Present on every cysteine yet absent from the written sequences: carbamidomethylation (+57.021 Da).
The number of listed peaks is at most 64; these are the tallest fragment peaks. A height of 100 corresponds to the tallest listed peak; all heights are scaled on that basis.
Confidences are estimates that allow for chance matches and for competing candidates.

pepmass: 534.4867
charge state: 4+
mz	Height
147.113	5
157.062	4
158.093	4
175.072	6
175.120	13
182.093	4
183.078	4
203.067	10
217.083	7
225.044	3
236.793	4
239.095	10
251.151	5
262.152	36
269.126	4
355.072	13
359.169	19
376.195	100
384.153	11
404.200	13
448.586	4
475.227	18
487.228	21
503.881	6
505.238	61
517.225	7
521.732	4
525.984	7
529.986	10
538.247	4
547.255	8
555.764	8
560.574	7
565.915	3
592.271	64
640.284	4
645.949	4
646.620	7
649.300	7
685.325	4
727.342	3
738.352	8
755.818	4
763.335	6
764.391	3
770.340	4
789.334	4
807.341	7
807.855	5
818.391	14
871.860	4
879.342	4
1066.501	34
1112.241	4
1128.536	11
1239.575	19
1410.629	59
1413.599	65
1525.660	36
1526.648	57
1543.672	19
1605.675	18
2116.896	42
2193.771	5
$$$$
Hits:
- QASDKEERPSQGDDSENSR | very strong
Modifications: none
Matched intensity: 65%
Bond coverage: 9 of 18
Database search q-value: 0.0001
Protein's organism: Mus musculus
Order not fixed by the main ion series: Q1-A2, S3-K5, E6-S10, G12-D14
Ions assigned: 175.12 is y1 | 262.15 is y2 | 376.20 is y3 | 505.24 is y4 | 592.27 is y5 | 879.34 is y8 | 1605.68 is y14 | 645.95 is y17+++ | 1128.54 is b10 | 1543.67 is b14 | 158.09 is y1-NH3 | 359.17 is y3-NH3 | 487.23 is y4-H2O | 182.09 is b2-H2O | 183.08 is b2-NH3 | 269.13 is b3-H2O | 384.15 is b4-H2O | 770.34 is b7-H2O | 555.76 is b10-H2O++ | 1239.58 is b11-NH3 | 1410.63 is b13-H2O | 1525.66 is b14-H2O | 1526.65 is b14-NH3 | 763.34 is b14-H2O++ | 807.34 is b15-NH3++ | 871.86 is b16-NH3++ | 529.99 is p-H2O++++ | 175.07 is SD-CO internal | 203.07 is SD internal | 217.08 is SE internal

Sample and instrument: This sample is of Mus musculus origin. Recorded for this sample: material: RNA pull-down eluate from differentiated neuronal cell lysate; extract: desthiobiotinylated RNA affinity purification. Protease used: trypsin. Mass spectrometer: Q Exactive HF. These are deconvoluted peaks, so an ion of higher charge, the precursor included, can appear at its 1+ m/z.